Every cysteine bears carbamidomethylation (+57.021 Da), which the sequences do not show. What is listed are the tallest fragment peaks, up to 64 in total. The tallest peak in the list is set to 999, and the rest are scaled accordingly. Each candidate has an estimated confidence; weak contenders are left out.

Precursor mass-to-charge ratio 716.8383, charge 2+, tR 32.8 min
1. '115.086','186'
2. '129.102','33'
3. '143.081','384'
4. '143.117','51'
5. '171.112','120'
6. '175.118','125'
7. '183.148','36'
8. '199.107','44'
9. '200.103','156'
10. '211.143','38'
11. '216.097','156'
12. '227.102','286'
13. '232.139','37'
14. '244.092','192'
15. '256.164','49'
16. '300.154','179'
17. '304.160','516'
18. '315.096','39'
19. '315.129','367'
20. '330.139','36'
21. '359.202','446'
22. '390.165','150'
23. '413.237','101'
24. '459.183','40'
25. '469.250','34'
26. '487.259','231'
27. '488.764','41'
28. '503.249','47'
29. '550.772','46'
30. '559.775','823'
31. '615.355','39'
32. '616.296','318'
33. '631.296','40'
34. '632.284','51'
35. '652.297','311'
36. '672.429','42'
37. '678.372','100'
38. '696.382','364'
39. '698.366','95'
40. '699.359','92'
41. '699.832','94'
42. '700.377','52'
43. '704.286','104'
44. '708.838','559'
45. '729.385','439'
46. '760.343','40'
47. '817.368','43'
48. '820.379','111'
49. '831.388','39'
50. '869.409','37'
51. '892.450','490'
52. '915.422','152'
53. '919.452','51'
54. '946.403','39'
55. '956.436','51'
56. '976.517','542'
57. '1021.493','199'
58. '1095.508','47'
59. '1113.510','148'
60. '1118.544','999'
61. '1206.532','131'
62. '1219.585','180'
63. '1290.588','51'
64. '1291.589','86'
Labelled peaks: a2 (115.086), b2 (143.081), y1 (175.118), internal-PE-CO (199.107), b3 (200.103), internal-PE (227.102), internal-AGD (244.092), b4 (315.129), y3 (359.202), internal-PEY (390.165), y4-H2O (469.250), y4 (487.259), internal-PEYL (503.249), y9-H2O++ (550.772), y9++ (559.775), y5 (616.296), b7 (704.286), y6 (729.385), internal-PEYLEQ (760.343), b8 (817.368), y7 (892.450), b9 (946.403), y8 (1021.493), y9 (1118.544), y11 (1290.588)
Likeliest peptide: AAGDPEYLEQPSR
Confidence: 0.99
Could also be: -
Mods: none
Bonds covered: 10 of 12
From protein: Ubiquitin carboxyl-terminal hydrolase 25 (USP25, Q9UHP3)
Order not shown by the fragments: P11-S12

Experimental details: The material is from Homo sapiens. Fragmentation mode: HCD.